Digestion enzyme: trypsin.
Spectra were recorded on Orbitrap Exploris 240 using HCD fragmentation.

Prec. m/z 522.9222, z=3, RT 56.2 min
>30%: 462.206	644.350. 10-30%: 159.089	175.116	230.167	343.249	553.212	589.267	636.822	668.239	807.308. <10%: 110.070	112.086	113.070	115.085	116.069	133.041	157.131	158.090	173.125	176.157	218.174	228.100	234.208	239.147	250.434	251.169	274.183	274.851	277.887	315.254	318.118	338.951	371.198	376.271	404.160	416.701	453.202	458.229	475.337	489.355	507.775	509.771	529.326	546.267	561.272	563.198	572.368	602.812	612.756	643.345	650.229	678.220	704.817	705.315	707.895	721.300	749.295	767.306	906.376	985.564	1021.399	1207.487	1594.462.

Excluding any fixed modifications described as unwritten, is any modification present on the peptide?
Yes, modified as follows: a TMT 6/10/11-plex tag on the N-terminus and carbamidomethylation on C9.

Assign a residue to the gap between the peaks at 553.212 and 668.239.
Observed difference: 115.027. Matching residue: aspartate (D). Residue mass: 115.027.

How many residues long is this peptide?
Residues: 10.

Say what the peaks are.
112.086 = imm(R-NH3), 133.041 = imm(C(cam)), 158.090 = y1-NH3, 159.089 = imm(W), 175.116 = y1, 230.167 = cleaved tag, 315.254 = a1, 318.118 = y2-NH3, 343.249 = b1, 371.198 = internal DVR, 404.160 = y6-NH3++, 453.202 = y7-H2O++, 458.229 = internal VRDS, 462.206 = y7++, 507.775 = b6++, 529.326 = b2, 553.212 = y4, 612.756 = y9++, 644.350 = b3, 650.229 = y5-H2O, 668.239 = y5, 807.308 = y6-NH3, 906.376 = y7-NH3, 1021.399 = y8-NH3, 1207.487 = y9-NH3

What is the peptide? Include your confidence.
[TMT6plex]-LWDVRDSMC[Carbamidomethyl]R (confidence 99%)

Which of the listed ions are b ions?
b1, b2, b3 and b6.

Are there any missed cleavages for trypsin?
1 skipped, after R5.